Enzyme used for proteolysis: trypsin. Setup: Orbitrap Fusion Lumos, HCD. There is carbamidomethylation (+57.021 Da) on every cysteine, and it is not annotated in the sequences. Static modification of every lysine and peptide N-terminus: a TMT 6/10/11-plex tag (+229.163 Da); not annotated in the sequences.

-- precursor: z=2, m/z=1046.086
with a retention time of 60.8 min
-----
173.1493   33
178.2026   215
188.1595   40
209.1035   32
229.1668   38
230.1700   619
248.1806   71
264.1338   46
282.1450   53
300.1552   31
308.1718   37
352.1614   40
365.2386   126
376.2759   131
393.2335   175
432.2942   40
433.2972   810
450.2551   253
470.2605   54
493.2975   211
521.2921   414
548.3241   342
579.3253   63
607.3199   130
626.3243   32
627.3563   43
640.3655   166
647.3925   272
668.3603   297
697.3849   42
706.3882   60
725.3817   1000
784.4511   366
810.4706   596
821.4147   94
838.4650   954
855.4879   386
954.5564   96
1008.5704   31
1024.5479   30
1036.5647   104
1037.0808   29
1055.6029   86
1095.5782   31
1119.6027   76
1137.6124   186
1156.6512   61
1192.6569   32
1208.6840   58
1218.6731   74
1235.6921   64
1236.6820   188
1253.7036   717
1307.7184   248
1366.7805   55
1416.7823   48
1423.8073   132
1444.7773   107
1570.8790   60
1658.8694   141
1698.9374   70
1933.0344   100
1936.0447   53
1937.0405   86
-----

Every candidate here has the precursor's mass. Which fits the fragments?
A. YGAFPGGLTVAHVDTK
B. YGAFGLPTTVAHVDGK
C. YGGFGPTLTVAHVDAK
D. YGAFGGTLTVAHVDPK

Which one? B, YGAFGLPTTVAHVDGK.

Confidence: almost certain
Interpreted peaks: 209.1035: AH internal, 230.1700: tag ion, 282.1450: PTT-H2O internal, 300.1552: PTT internal, 308.1718: VAH internal, 352.1614: HVD internal, 365.2386: a(1), 376.2759: y(1), 393.2335: b(1), 433.2972: y(2), 450.2551: b(2), 470.2605: PTTVA internal, 493.2975: a(3), 521.2921: b(3), 548.3241: y(3), 607.3199: PTTVAH internal, 627.3563: y(10) 2+, 640.3655: a(4), 647.3925: y(4), 668.3603: b(4), 697.3849: a(5), 725.3817: b(5), 784.4511: y(5), 810.4706: a(6), 838.4650: b(6), 855.4879: y(6), 954.5564: y(7), 1008.5704: a(8), 1036.5647: b(8), 1037.0808: precursor-H2O 2+, 1055.6029: y(8), 1119.6027: b(9)-H2O, 1137.6124: b(9), 1156.6512: y(9), 1208.6840: a(10), 1218.6731: b(10)-H2O, 1235.6921: y(10)-H2O, 1236.6820: b(10), 1253.7036: y(10), 1307.7184: b(11), 1366.7805: y(11), 1416.7823: a(12), 1423.8073: y(12), 1444.7773: b(12), 1570.8790: y(13), 1658.8694: b(14), 1698.9374: y(15)